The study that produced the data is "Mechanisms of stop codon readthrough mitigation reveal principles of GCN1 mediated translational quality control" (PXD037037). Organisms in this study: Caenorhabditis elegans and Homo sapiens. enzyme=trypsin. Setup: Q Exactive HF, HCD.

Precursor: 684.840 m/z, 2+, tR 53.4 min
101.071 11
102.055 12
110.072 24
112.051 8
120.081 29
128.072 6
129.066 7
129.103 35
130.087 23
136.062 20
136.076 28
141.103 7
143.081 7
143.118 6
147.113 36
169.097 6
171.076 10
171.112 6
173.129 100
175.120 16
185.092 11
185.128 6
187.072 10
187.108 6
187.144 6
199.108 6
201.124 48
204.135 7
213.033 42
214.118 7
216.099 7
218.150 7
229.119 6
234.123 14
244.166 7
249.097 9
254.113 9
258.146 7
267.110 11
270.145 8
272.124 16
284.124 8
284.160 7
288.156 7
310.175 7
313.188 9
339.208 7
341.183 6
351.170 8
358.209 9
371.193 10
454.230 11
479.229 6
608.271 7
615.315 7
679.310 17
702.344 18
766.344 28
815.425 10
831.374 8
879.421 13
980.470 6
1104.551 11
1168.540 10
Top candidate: SISTTLSAEQM(ox)GK
ID confidence: 0.99
Other contenders: -
Modified residues: oxidation on M11
Monoisotopic mass: 1367.6602 Da
Explained intensity: 49%
Bonds covered: 11 of 12
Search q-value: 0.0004
Protein: CUB_2 domain-containing protein (B0024.4, Q17420)
Organism: Caenorhabditis elegans
Observed mass: 1367.665 Da
Cleavage: one end was not made by the enzyme
Order taken from the database: S1-I2
Assignments:
101.071	imm Q
102.055	imm E
129.103	y1-H2O
130.087	y1-NH3
147.113	y1
173.129	a2
187.108	y2-NH3
201.124	b2
204.135	y2
270.145	b3-H2O
288.156	b3
351.170	y3
371.193	b4-H2O
479.229	y4
608.271	y5
679.310	y6
702.344	y7-CH4SO
766.344	y7
815.425	y8-CH4SO
879.421	y8
980.470	y9
1104.551	y11-CH4SO